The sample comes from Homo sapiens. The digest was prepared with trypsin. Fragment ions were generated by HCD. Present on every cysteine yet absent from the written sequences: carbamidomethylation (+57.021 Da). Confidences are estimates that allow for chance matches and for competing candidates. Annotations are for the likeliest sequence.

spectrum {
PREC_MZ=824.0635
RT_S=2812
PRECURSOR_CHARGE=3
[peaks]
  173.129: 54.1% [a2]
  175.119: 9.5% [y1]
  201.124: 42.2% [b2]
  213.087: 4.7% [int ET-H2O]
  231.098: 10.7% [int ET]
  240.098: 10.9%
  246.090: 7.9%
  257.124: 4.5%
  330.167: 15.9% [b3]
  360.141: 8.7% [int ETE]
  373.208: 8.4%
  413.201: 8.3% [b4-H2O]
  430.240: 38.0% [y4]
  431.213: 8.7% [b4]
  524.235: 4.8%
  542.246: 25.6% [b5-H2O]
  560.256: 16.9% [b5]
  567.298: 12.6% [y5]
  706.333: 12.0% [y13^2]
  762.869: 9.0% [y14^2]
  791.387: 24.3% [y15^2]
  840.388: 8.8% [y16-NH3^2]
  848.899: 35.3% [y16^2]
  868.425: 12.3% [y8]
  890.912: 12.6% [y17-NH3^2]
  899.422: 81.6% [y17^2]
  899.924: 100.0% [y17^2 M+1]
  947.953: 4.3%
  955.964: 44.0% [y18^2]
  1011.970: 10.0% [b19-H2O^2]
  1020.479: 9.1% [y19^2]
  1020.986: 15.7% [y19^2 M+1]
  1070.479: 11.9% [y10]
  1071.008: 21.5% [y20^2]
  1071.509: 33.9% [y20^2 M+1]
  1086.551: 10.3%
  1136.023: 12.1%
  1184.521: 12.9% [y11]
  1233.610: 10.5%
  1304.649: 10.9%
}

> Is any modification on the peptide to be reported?
Yes, the peptide carries deamidation on N8.

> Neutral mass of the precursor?
2469.169 Da, which is the difference m/z − 1.00728 multiplied by 3.

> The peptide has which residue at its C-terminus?
R = arginine.

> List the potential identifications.
- SLETEITN[Deamidated]GINLNSDTAEHPGTR (99%)

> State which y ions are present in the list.
y1, y4, y5, y8, y10, y11, y13, y14, y15, y16, y17, y18, y19 and y20.

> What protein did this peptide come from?
DNA topoisomerase 2-binding protein 1 (TOPBP1, Q92547), residues 747 to 769.

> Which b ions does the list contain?
b2, b3, b4 and b5.

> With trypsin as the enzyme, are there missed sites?
Count: 0.